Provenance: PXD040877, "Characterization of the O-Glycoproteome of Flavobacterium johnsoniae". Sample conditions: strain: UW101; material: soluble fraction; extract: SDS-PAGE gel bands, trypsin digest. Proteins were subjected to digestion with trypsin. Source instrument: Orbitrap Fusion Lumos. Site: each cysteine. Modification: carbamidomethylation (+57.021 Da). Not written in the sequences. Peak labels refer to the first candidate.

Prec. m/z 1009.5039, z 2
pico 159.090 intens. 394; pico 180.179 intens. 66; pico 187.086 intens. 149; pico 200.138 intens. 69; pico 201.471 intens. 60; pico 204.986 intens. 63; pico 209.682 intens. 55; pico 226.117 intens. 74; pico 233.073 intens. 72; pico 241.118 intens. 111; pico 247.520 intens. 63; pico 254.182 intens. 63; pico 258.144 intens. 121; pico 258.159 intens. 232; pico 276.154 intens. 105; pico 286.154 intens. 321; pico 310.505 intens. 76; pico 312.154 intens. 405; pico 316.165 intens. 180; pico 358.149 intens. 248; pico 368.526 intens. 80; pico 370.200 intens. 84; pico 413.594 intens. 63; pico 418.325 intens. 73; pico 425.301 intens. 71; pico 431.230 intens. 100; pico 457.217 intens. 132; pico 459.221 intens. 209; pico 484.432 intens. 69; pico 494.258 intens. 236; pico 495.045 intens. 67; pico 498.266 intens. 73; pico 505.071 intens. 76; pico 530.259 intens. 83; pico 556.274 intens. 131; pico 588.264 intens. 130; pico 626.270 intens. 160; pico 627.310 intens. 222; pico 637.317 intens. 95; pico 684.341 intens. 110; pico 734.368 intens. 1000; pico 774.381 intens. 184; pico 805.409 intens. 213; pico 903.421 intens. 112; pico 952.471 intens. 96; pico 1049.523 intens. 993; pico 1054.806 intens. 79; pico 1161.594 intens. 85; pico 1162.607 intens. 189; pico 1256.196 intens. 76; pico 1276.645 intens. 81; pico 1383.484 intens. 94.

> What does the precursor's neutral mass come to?
A neutral mass of 2016.993 Da follows from (m/z − 1.00728) × 2.

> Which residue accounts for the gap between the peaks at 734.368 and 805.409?
Observed difference: 71.041. Matching residue: alanine (A). Residue mass: 71.037.

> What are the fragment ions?
734.368 → y6+
1049.523 → y9+
312.154 → int(APE[Methyl])
159.090 → Imm-W
286.154 → b2+
358.149 → int(WGN)
494.258 → y4+
258.159 → a2+
627.310 → int(PFAPE[Methyl]A)
805.409 → y7+
459.221 → int(FAPE[Methyl])
1162.607 → y10+
316.165 → int(PFA)
626.270 → b5-NH3+
457.217 → int(WGNV)
556.274 → int(PFAPE[Methyl])
588.264 → int(PE[Methyl]AFE)
258.144 → y2-H2O+
241.118 → int(PE[Methyl])
276.154 → y2+
952.471 → y8+
637.317 → y5+
1276.645 → y11+

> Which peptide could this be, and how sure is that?
VWWGNVNIPFAPE[Methyl]AFEK
Match probability: 0.90

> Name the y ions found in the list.
y2, y4, y5, y6, y7, y8, y9, y10 and y11.